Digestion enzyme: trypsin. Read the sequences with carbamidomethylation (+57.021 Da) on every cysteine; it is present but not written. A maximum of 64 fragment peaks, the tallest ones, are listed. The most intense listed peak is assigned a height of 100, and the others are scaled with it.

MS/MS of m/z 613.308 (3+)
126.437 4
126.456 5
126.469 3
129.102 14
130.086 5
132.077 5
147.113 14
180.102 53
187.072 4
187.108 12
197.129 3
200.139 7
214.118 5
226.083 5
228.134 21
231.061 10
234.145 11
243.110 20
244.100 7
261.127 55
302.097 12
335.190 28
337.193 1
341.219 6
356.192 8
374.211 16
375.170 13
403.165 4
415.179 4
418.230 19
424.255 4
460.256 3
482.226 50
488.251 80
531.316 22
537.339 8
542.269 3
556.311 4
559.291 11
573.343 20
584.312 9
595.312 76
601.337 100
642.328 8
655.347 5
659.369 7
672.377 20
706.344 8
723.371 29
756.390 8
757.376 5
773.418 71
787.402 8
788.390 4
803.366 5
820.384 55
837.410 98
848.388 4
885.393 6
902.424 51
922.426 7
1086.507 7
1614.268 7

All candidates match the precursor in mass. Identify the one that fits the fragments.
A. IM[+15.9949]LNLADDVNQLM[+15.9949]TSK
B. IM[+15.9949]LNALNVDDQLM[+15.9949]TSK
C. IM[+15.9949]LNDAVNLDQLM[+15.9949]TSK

Answer: A
Ion matches (b and y): 14 for A, 11 for B and 9 for C.

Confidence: 99%
Assigned peaks:
  601.34 b5
  837.41 y7
  488.25 b4
  595.31 y5
  773.42 y7-64
  820.38 y7-17
  261.13 b2
  902.42 b8
  482.23 y4
  723.37 y6
  335.19 y3
  531.32 y5-64
  228.13 internal-LN
  672.38 b6
  243.11 internal-NQ
  573.34 a5
  418.23 y4-64
  374.21 b3
  147.11 y1
  129.10 y1-18
  375.17 internal-M[+15.9949]LN
  302.10 internal-ADD
  234.15 y2
  231.06 internal-DD
  584.31 b5-17
  537.34 b5-64
  706.34 y6-17
  787.40 b7
  356.19 internal-NQL
  200.14 internal-LN-28
  659.37 y6-64
  341.22 internal-LNL
  214.12 internal-VN
  655.35 b6-17
  130.09 y1-17
  187.07 internal-AD
  424.26 b4-64
  460.26 a4
  197.13 b2-64